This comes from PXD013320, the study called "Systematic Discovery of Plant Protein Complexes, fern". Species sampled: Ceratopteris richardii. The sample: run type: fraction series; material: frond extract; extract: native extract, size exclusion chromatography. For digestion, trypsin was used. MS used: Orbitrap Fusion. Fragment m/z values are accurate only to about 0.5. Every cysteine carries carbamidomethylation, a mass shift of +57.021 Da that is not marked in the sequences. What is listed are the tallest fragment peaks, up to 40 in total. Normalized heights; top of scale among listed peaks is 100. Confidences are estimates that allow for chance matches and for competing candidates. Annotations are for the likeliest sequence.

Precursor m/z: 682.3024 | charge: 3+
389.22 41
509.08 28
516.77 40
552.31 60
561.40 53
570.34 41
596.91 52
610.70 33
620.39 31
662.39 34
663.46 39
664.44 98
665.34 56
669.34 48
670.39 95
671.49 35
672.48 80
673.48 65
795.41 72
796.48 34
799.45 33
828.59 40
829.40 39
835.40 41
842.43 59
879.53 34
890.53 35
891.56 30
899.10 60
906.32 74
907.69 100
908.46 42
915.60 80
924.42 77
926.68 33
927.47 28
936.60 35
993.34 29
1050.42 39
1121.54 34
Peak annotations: y_3 389.22; y_4 552.31; y_6 795.41; y_7 924.42; y_10 2+ 570.34; b_4 509.08; b_6 835.40; b_7 906.32; b_8 993.34; b_9 1050.42; b_10 1121.54; b_10 2+ 561.40; b_15 2+ 879.53; y_6 13C 796.48
Putative peptide: MVYDYYASGAEDQYTLR (99%)
Chemical formula: C91H129N21O31S
Calculated mass: 2043.8884 Da
Error: -1.5 ppm
Cleavages seen: 10 of 16
Taxon: Ceratopteris richardii
Order not shown by the fragments: M1-D4, D12-Q13, L16-R17